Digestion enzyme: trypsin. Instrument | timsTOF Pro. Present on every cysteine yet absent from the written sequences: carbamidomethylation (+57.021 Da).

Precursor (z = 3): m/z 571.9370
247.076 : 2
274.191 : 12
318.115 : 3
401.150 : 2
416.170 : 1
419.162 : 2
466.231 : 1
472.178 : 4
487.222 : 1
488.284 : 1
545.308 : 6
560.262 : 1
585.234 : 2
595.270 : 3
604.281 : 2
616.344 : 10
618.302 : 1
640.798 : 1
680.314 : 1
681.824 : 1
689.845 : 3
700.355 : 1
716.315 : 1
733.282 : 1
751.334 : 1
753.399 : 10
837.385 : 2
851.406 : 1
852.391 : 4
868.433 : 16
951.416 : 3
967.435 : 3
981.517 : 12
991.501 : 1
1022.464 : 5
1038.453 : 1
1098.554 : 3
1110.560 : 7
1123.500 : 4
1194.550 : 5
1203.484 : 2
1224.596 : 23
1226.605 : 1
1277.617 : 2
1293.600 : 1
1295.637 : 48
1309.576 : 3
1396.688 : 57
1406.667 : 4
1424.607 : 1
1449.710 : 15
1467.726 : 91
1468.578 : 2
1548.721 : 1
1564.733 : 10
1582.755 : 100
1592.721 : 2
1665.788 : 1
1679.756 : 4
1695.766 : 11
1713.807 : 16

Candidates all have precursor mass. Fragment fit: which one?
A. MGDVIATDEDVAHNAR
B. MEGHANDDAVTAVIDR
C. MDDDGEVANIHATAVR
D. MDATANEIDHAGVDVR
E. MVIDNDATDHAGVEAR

Best fit: D
The b and y ions that match come to 1 for A, 3 for B, 4 for C, 17 for D and 1 for E.

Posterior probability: 0.99
Matched peaks: 274.191: y(2), 488.284: y(4), 545.308: y(5), 616.344: y(6), 753.399: y(7), 868.433: y(8), 981.517: y(9), 1110.560: y(10), 1224.596: y(11), 1295.637: y(12), 1396.688: y(13), 466.231: y(13)^3, 1467.726: y(14), 1582.755: y(15), 247.076: b(2), 318.115: b(3), 419.162: b(4), 733.282: b(7), 851.406: y(8)-NH3, 689.845: y(13)-H2O^2, 1449.710: y(14)-H2O, 1564.733: y(15)-H2O, 401.150: b(4)-H2O